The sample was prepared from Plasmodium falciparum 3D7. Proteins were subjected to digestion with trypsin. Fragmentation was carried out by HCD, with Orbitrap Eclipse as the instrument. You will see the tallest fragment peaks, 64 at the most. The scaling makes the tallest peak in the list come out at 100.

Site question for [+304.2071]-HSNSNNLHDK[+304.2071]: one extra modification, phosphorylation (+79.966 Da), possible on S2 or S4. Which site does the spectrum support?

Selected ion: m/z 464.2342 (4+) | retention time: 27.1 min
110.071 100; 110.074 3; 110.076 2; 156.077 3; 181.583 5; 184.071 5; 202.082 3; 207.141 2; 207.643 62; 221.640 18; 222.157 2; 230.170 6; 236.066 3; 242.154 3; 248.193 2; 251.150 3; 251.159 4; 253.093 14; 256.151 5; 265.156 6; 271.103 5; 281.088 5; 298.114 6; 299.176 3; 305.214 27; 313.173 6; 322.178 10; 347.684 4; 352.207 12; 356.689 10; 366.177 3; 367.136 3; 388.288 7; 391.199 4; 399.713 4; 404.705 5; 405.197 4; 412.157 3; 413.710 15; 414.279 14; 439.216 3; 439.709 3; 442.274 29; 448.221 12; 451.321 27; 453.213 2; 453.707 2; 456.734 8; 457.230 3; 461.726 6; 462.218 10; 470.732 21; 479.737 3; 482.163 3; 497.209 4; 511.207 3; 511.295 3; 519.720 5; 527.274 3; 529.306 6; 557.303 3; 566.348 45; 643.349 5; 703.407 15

The location is S4: [+304.2071]-HSNS[+79.9663]NNLHDK[+304.2071]. Take b2²⁺ at 265.156, b3²⁺ at 322.178 and b2 at 529.306: this evidence fits S4 and not S2.

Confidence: 99%
Peaks accounted for:
110.071  imm H
566.348  y2
442.274  b1
451.321  y1
305.214  cleaved tag
470.732  b6-H3PO4²⁺
221.640  b1²⁺
703.407  y3
413.710  b5-H3PO4²⁺
414.279  a1
253.093  internal-HD
352.207  y3²⁺
322.178  b3²⁺
356.689  b4-H3PO4²⁺
529.306  b2
313.173  b3-H2O²⁺
265.156  b2²⁺
643.349  b3
256.151  b2-H2O²⁺
519.720  b6²⁺
184.071  internal-SN-H2O
527.274  b7-H3PO4²⁺
511.207  b6-NH3²⁺
557.303  y7-H3PO4²⁺
511.295  b2-H2O
202.082  internal-SN
251.150  internal-LH
366.177  internal-LHD